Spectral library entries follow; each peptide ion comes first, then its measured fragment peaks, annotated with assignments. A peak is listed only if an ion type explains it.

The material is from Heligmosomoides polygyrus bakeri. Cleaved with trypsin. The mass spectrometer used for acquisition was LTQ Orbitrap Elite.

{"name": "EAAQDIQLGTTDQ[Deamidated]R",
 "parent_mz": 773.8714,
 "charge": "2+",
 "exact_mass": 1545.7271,
 "mz_array": [101.070, 173.092, 175.119, 183.077, 201.090, 254.114, 315.130, 357.176, 382.174, 386.167, 428.211, 497.200, 515.211, 520.238, 610.283, 629.305, 638.312, 678.309, 756.351, 791.393, 901.431, 919.449, 1032.533, 1147.559, 1275.619, 1346.656, 1354.626],
 "intensity_array": [6, 10, 8, 10, 28, 13, 27, 7, 13, 7, 6, 41, 21, 8, 11, 15, 6, 72, 7, 50, 12, 100, 37, 59, 14, 9, 33],
 "ann": ["immonium Q", "a2+", "y1+", "b2-H2O+", "b2+", "b3-H2O+", "internal-AQD", "internal-QDI", "b4-H2O+", "internal-AAQD", "internal-AQDI", "b5-H2O+", "b5+", "y4+", "b6-H2O+", "y11-H2O++", "y11++", "y6+", "b7+", "y7+", "y8-H2O+", "y8+", "y9+", "y10+", "y11+", "y12+", "b13-H2O+"]}
Reliability: strong, 95%

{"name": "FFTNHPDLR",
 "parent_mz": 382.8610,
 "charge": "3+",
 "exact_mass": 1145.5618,
 "mz_array": [110.071, 120.080, 216.097, 221.128, 224.112, 249.124, 250.644, 252.109, 267.149, 288.203, 319.174, 353.157, 367.683, 376.196, 403.230, 418.207, 426.720, 491.247, 500.288, 637.342, 751.386],
 "intensity_array": [16, 100, 2, 4, 2, 2, 7, 3, 17, 44, 15, 7, 2, 8, 4, 9, 18, 6, 30, 8, 5],
 "ann": ["immonium H", "immonium F", "internal-TN", "internal-FT-CO", "internal-NH-CO", "internal-FT", "y4++", "internal-NH", "a2+", "y2+", "y5++", "internal-TNH", "y6-NH3++", "y6++", "y3+", "y7-NH3++", "y7++", "y8-H2O++", "y4+", "y5+", "y6+"]}
Reliability: very strong, 99%